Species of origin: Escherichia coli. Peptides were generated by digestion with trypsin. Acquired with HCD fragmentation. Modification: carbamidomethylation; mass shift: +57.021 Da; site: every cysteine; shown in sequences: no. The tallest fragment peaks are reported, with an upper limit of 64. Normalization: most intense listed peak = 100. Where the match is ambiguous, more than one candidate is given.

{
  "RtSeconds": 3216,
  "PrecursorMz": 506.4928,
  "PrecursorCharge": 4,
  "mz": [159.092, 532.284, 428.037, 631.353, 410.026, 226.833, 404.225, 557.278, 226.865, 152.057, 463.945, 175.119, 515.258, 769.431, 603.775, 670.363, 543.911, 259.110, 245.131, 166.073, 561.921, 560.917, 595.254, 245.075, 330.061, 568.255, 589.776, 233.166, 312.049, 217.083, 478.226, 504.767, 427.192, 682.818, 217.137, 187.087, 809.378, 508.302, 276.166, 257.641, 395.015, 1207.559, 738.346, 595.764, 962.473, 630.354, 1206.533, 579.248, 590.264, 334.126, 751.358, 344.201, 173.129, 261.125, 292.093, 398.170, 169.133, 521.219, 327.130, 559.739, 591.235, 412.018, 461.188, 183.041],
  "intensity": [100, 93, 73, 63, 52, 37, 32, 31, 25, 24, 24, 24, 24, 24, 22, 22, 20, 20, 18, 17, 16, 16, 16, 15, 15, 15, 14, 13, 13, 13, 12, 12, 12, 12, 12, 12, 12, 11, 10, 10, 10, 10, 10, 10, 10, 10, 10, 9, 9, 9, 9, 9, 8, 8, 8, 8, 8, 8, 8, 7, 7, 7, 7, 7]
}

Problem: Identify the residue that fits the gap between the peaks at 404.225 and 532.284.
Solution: The residue matching the gap of 128.059 is glutamine (Q), residue mass 128.059.

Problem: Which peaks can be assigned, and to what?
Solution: {"175.119": "y1 +R", "276.166": "y2 +T", "404.225": "y3 +Q", "532.284": "y4 +Q", "631.353": "y5 +V", "245.075": "b2 +DE", "738.346": "b6", "809.378": "b7 +A", "568.255": "b10++ +PDN", "1206.533": "b11 +A", "603.775": "b11++", "515.258": "y4-NH3", "257.641": "y4-H2O++", "559.739": "b10-NH3++", "595.254": "b11-NH3++", "217.083": "a2", "327.130": "internal PDN", "398.170": "internal APDN", "159.092": "immonium W"}

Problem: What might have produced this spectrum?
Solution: DEDKLHAPDNAWVQQTR
Conf.: highly likely, 90%

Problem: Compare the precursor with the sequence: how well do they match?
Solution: The m/z should be 506.4962 in theory, so the error is -6.6 ppm.